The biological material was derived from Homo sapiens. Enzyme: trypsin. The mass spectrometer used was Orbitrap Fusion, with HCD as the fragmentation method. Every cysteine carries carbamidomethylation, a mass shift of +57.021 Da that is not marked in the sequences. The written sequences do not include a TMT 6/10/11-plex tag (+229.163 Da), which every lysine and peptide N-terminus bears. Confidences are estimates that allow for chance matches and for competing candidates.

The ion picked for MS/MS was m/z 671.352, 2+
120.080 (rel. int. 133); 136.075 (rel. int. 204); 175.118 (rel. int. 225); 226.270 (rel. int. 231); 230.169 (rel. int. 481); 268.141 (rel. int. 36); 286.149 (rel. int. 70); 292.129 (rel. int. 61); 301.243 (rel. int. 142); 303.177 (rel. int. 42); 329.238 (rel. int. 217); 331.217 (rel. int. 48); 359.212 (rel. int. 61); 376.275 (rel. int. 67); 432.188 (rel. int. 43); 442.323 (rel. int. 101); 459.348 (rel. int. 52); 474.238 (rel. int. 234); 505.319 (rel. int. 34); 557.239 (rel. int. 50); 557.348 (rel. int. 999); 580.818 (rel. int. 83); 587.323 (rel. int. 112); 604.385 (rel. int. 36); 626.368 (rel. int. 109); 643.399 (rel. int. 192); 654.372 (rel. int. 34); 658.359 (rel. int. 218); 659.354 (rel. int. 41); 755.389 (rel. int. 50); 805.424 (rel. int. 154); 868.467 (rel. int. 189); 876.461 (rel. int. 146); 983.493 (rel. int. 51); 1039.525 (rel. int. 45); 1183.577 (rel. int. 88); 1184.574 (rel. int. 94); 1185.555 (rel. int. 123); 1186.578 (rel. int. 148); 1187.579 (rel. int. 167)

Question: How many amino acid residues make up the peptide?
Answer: Its length is 9 residues.

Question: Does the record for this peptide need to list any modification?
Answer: Yes, the peptide is modified: deamidation on Q1.

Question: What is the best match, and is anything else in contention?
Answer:
* Q(+0.98)DIAFAYQR	secure, 99%

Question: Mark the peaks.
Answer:
- imm F, 120.080
- imm Y, 136.075
- y1, 175.118
- whole tag, 230.169
- y2-NH3, 286.149
- y2, 303.177
- a1, 331.217
- b1, 359.212
- b2, 474.238
- b3, 587.323
- b4, 658.359
- y6, 755.389
- b5, 805.424
- y7, 868.467
- b6, 876.461
- y8, 983.493
- b7, 1039.525

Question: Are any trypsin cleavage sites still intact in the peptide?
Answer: None present.

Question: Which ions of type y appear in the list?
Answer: y1, y2, y6, y7 and y8.

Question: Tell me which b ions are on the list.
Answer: b1, b2, b3, b4, b5, b6 and b7.

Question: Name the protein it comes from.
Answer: Annexin A2 (ANXA2, P07355), residues 69 to 77.